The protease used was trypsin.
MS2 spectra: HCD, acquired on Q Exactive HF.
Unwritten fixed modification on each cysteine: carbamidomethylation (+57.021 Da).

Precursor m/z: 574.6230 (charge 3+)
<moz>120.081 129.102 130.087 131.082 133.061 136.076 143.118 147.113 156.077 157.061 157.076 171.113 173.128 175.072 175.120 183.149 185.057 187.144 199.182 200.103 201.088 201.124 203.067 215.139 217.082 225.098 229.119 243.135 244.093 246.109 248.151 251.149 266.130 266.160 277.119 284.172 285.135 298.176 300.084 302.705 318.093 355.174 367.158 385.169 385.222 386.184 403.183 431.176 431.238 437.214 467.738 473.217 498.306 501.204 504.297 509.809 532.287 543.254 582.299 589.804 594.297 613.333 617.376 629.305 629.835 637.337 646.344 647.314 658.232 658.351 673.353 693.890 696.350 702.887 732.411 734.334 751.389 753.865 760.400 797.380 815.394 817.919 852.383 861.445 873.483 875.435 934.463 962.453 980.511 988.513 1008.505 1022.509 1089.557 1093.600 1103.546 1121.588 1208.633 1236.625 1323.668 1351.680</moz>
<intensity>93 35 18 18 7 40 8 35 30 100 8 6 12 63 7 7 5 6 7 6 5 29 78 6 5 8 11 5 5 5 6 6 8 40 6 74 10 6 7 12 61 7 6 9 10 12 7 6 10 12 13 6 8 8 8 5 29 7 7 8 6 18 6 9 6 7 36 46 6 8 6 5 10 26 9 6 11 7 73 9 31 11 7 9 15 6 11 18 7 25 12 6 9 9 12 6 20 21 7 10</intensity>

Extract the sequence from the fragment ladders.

Charge 3+ and m/z 574.6230 put the neutral mass of the precursor at 1720.847 Da.

y series | from C-terminus | start H2O + H+ (19.018):
y1 147.113: +128.095 = K
y2 284.172: +137.059 = H
y3 431.238: +147.066 = F
y4 532.287: +101.049 = T
y5 647.314: +115.027 = D
y6 760.400: +113.086 = L/I
y8 1022.509: +262.109 = possibly D + F (order not shown)
Difference between MH+ and the last y ion: 699.35 = an unassigned stretch

Take a proton (1.007) as the start and read the b series from the N-terminus:
b2 203.067: +202.060 = possibly A + M, or D + S (order not shown)
b3 318.093: +115.026 = D
b4 431.176: +113.083 = L/I
b ion 815.394: +384.218 = an unassigned stretch
b ion 962.453: +147.059 = F

Between the cleavages of b 431.176 and y 1022.509, by the precursor mass: 269.18 = possibly L/I + R (order not shown)
Between the cleavages of b 815.394 and y 1022.509, by the precursor mass: 115.04 = D

Together the steps give [gap 202.060]DL[gap 269.18]DFLDTFHK, with each open stretch written as its mass. L is written for L/I.

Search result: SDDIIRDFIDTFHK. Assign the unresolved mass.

SD accounts for the 202.060 gap (calc. 202.059).
IR accounts for the 269.18 gap (calc. 269.185).
Calculated mass 1720.842 Da; observed 1720.847 Da.

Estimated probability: 99%
Ions assigned: imm F (120.081), y_1-H2O (129.102), y_1-NH3 (130.087), y_1 (147.113), a_2 (175.072), b_2-H2O (185.057), internal-DI-CO (201.124), b_2 (203.067), internal-DT (217.082), internal-DI (229.119), y_2-H2O (266.160), y_2 (284.172), internal-FH (285.135), b_3-H2O (300.084), b_3 (318.093), internal-IRD (385.222), internal-TFH (386.184), a_4 (403.183), b_4 (431.176), y_3 (431.238), b_8-NH3 2+ (473.217), internal-DIIR (498.306), y_4 (532.287), y_9 2+ (589.804), y_5-H2O (629.305), y_10-H2O 2+ (637.337), y_10 2+ (646.344), y_5 (647.314), y_11-H2O 2+ (693.890), y_11 2+ (702.887), y_12-H2O 2+ (751.389), y_6 (760.400), b_7-H2O (797.380), b_7 (815.394), y_13 2+ (817.919), a_8 (934.463), b_8 (962.453), y_8 (1022.509)